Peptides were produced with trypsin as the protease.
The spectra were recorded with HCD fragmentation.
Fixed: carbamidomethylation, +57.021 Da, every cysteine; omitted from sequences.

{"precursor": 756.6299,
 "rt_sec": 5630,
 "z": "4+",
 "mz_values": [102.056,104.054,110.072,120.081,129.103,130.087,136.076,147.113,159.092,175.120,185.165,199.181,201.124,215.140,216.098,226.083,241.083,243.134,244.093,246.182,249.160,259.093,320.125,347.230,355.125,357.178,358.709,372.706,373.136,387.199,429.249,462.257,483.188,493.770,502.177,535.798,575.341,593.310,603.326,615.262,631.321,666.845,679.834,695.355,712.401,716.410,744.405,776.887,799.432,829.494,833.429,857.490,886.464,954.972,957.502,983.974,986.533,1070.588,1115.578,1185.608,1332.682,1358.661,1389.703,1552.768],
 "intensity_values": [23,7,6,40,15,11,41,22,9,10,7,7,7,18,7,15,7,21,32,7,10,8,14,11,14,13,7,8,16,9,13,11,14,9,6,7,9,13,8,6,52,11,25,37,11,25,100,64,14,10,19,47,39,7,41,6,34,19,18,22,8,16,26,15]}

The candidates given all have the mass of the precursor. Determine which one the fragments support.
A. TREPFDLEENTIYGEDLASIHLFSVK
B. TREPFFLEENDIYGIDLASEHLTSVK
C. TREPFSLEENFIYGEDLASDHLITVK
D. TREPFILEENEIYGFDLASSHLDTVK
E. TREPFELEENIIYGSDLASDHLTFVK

TREPFILEENEIYGFDLASSHLDTVK, listed as D.

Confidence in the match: 0.99
Fragment assignments: 102.056 (Imm-E); 110.072 (Imm-H); 120.081 (Imm-F); 129.103 (y1-H2O); 130.087 (y1-NH3); 136.076 (Imm-Y); 147.113 (y1); 201.124 (internal TV); 215.140 (internal LE-CO); 216.098 (internal EN-CO); 226.083 (internal EN-H2O); 241.083 (internal EE-H2O); 243.134 (internal LE); 244.093 (internal EN); 246.182 (y2); 259.093 (internal EE); 320.125 (internal GFD); 347.230 (y3); 355.125 (internal EEN-H2O); 357.178 (internal NEI); 372.706 (b6^2); 373.136 (internal EEN); 387.199 (b3); 429.249 (b7^2); 462.257 (y4); 483.188 (internal YGFD); 493.770 (b8^2); 502.177 (internal EENE); 535.798 (y10^2); 575.341 (y5); 593.310 (y11^2); 603.326 (a5); 631.321 (b5); 666.845 (y12^2); 679.834 (b11^2); 695.355 (y13^2); 712.401 (y6); 716.410 (a6); 744.405 (b6); 776.887 (y14^2); 799.432 (y7); 829.494 (a7); 833.429 (y15^2); 857.490 (b7); 886.464 (y8); 954.972 (y17^2); 957.502 (y9); 986.533 (b8); 1070.588 (y10); 1115.578 (b9); 1185.608 (y11); 1332.682 (y12); 1358.661 (b11); 1389.703 (y13); 1552.768 (y14)